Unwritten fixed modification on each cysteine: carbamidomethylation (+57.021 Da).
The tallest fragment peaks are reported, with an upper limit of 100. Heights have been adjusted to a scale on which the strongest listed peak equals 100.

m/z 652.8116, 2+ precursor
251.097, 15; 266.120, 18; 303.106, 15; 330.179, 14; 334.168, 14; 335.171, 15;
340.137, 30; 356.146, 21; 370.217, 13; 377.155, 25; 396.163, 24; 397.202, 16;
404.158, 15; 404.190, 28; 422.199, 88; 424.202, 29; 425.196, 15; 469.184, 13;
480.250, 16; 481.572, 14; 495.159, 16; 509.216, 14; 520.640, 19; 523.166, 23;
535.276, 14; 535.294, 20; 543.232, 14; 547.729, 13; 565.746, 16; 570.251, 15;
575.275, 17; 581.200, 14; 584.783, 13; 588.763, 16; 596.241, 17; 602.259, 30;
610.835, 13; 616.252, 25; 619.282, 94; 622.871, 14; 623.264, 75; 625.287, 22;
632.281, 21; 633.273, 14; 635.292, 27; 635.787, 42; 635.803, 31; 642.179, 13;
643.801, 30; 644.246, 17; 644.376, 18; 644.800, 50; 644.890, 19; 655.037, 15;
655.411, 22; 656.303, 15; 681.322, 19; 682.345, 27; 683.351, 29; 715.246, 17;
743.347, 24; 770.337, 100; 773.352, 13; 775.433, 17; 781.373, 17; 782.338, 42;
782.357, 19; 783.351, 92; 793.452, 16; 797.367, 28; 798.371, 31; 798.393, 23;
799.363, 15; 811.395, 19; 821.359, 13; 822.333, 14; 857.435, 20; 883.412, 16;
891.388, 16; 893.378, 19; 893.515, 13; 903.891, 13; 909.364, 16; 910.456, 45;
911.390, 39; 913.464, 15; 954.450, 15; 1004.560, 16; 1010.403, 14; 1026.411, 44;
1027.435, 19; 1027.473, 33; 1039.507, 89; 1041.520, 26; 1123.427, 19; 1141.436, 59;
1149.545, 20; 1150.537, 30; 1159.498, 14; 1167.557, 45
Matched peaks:
- 335.171: y3 +GMK
- 422.199: y4 +S
- 535.294: y5 +I
- 682.345: y6 +F
- 797.367: y7 +D
- 910.456: y8 +L
- 1039.507: y9 +E
- 1167.557: y10 +Q
- 266.120: b2 +HQ
- 623.264: b5 +ELD
- 770.337: b6 +F
- 883.412: b7 +I
- 1027.473: b9 +SG
- 404.190: y4-H2O
- 1149.545: y10-H2O
- 1150.537: y10-NH3
- 575.275: y10-H2O^2
- 377.155: b3-H2O
- 643.801: precursor-H2O^2
Candidates, best first: {"HQELDFISGMK": "99%"}
PTMs: none
Share of listed intensity explained: 30%
Cleavages seen: 9 of 10
Neutral mass: 1303.609 Da

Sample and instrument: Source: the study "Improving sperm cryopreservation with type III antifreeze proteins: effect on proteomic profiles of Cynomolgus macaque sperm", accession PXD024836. The protease used was trypsin. Instrument: timsTOF Pro.